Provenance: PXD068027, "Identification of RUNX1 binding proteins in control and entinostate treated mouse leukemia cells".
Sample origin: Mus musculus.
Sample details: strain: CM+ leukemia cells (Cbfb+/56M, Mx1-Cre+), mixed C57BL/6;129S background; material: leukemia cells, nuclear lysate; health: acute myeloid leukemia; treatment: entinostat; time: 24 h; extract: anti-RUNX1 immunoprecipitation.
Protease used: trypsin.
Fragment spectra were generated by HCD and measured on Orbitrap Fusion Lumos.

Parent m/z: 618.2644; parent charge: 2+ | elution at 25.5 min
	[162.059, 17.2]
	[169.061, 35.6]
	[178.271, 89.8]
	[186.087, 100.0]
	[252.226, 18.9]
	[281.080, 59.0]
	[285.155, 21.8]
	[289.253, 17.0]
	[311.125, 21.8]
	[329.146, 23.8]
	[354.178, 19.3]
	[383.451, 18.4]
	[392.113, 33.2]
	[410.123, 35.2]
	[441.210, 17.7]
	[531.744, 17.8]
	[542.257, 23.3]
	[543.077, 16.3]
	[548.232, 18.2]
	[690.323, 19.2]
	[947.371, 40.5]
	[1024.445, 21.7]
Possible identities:
- GQVGGDVNVEM[Oxidation]D, probability 0.85
- none of these, probability 0.15
Calculated mass: 1234.5136 Da
Cleavages seen: 4 of 11
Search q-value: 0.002
Measured neutral mass: 1234.514 Da
Cleavage: one end was not made by the enzyme
Peak assignments:
* 281.080 = y(2)+
* 410.123 = y(3)+
* 186.087 = b(2)+
* 285.155 = b(3)+
* 392.113 = y(3)-H2O+
* 169.061 = b(2)-NH3+
* 329.146 = internal-DVN